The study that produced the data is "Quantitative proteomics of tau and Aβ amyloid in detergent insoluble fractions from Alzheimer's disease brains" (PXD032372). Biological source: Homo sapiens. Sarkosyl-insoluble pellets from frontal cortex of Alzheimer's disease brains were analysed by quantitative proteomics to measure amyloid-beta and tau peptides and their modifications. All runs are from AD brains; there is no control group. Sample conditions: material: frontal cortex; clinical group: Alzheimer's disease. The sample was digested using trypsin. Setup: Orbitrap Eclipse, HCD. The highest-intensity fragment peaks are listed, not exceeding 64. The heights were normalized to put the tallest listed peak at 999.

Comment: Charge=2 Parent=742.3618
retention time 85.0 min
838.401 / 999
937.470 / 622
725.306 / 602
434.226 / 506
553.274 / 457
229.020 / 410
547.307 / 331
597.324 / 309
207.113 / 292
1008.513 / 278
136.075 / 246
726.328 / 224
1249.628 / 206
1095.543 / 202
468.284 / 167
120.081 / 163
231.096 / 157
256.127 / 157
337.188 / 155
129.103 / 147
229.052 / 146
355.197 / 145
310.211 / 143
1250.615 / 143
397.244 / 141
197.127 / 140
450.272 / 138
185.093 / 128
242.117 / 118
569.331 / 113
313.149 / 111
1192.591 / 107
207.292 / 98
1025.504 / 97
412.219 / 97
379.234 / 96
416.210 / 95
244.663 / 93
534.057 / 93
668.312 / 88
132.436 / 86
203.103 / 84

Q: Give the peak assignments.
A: 553.27 y5, 668.31 y6, 838.40 y8, 937.47 y9, 1008.51 y10, 1095.54 y11, 1192.59 y12, 1249.63 y13, 207.11 a2, 256.13 PSA internal, 313.15 GPSA internal, 355.20 PSAV internal, 468.28 PSAVL internal, 120.08 immonium F

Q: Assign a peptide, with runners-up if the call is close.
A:
1) SFGPSAVLGDFGSSR: 0.99

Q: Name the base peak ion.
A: The peak at m/z 838.401 belongs to y8, i.e. the last 8 residues (LGDFGSSR), charge 1+.

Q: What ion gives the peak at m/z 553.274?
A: m/z 553.274 is due to y5, that is, the last 5 residues (FGSSR), charge 1+.